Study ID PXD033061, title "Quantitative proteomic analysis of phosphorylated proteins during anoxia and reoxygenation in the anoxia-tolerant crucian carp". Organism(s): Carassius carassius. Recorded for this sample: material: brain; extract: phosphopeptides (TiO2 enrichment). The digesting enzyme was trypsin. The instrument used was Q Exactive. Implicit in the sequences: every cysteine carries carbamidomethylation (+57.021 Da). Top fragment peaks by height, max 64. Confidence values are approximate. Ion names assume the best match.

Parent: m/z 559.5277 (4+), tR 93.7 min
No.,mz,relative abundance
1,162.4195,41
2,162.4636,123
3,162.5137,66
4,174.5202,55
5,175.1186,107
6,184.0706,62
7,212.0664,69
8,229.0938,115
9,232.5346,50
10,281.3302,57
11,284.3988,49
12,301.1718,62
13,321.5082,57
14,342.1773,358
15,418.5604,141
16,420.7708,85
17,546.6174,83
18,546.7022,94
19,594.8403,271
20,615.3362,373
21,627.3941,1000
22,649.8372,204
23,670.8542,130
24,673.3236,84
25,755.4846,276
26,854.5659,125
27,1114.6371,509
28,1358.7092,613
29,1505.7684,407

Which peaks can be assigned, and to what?
175.1186 y1 | 212.0664 b2-17 | 229.0938 b2 | 342.1773 b3 | 615.3362 y10^2 | 627.3941 y5 | 670.8542 y11-18^2 | 755.4846 y6 | 854.5659 y7 | 1114.6371 y9 | 1358.7092 y11 | 1505.7684 y12

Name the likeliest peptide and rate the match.
1. NNLVCEFEDMEVKPINKR - 99%

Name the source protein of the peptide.
Stathmin (stmn2a, A0A6P6R4N9, Carassius auratus), residues 31 to 48.

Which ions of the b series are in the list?
b2 and b3.

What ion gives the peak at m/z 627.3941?
Peak m/z 627.3941 -> y5: the last 5 residues (PINKR), charge 1+.